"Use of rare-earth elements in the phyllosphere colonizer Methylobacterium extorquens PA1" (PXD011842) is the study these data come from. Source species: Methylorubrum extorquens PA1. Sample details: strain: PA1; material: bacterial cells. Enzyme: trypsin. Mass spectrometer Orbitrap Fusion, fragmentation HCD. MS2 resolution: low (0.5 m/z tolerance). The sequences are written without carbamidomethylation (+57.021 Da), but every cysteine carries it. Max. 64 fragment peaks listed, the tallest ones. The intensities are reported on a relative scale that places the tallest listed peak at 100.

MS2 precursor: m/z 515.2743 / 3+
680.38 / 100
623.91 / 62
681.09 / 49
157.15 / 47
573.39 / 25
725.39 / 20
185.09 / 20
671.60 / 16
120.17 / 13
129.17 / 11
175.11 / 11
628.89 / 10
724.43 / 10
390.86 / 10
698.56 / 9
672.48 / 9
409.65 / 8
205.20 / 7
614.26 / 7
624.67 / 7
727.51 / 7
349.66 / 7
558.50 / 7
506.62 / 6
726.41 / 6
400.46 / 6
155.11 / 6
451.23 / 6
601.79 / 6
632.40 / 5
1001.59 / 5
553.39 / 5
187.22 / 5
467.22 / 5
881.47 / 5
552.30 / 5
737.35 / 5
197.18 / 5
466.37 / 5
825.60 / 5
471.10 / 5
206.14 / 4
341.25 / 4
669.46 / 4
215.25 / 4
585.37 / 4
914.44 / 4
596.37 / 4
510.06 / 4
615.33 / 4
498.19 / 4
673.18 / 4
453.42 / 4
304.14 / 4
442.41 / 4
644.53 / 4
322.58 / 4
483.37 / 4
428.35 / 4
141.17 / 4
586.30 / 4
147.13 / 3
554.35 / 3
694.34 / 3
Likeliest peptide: AILTDEQEARLER
Posterior probability: 99%
Lower-ranked matches: -
PTMs: none; Formula: C64H110N20O24; Monoisotopic mass: 1542.8002 Da; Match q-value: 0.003
Identified fragments: 157.15 [a2+ or y1-H2O+]; 175.11 [y1+]; 185.09 [b2+]; 304.14 [y2+]; 573.39 [y4+ or y9++]; 623.91 [y10++]; 671.60 [y11-H2O++]; 680.38 [y11++]